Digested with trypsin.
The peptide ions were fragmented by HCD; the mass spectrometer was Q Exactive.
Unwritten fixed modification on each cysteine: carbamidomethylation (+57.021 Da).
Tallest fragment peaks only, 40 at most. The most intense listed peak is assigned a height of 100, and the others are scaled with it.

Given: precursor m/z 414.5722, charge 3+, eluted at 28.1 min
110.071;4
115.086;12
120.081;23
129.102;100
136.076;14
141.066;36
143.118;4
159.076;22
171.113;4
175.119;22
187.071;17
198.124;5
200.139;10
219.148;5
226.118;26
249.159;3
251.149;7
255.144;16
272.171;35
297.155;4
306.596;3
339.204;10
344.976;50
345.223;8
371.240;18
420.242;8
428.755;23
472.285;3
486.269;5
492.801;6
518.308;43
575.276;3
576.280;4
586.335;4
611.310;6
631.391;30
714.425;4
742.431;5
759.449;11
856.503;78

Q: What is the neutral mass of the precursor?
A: 1240.695 Da [(m/z − 1.00728) × 3].

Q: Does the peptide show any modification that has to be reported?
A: No modification to report.

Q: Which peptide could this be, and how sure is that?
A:
- ADAKPQLFVPR, 99%

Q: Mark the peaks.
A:
120.081 → imm(F)
159.076 → a2
175.119 → y1
187.071 → b2
198.124 → internal-PQ-CO
200.139 → internal-AK
226.118 → internal-PQ
255.144 → y2-NH3
272.171 → y2
297.155 → b6-H2O(2+)
339.204 → internal-PQL
371.240 → y3
420.242 → y7-NH3(2+)
428.755 → y7(2+)
486.269 → internal-PQLF
492.801 → y8(2+)
518.308 → y4
611.310 → b6
631.391 → y5
759.449 → y6
856.503 → y7

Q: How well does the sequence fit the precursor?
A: The calculated value is m/z 414.5715, and the resulting error is +1.6 ppm.

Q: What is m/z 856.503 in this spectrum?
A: m/z 856.503 = y7; the last 7 residues (PQLFVPR), charge 1+.

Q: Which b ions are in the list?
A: b2 and b6.

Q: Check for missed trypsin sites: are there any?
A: There are none.